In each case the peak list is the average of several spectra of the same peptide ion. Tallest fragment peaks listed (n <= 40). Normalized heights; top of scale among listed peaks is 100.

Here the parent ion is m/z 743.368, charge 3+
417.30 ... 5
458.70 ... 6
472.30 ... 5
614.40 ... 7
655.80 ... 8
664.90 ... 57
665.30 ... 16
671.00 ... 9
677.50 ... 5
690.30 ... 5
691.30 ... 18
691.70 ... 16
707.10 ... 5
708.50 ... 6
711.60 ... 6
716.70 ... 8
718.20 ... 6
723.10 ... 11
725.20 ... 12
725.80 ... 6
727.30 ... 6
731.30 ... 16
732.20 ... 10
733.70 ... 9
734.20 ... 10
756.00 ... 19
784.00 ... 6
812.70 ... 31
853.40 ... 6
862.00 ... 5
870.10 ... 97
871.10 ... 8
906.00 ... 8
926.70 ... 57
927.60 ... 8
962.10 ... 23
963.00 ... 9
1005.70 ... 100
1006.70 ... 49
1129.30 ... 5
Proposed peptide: FASALDLEAC(+57.02)FSSSKPAEVAK
How sure: confident
PTMs: carbamidomethylation on C10; Chemical formula: C98H154N24O33S; Bond coverage: 9 of 20; Species: Schizosaccharomyces pombe; Stretches of unproven order: F1-A2, E8-A9, C10-S12, S13-K15, P16-K21
Fragment assignments:
y(9)^2	458.70
b(5)-H2O	472.30
y(6)	614.40
y(12)^2	655.80
y(19)^3	671.00
y(13)^2 or b(13)-H2O^2	691.30
b(7)	718.20
y(14)^2	756.00
y(15)^2	812.70
y(16)^2	870.10
y(17)^2	926.70
y(18)^2	962.10
y(19)^2	1005.70

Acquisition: Taxon: Schizosaccharomyces pombe. How were the ions fragmented? By CID. The fragment scans are low resolution (about ±0.5 m/z).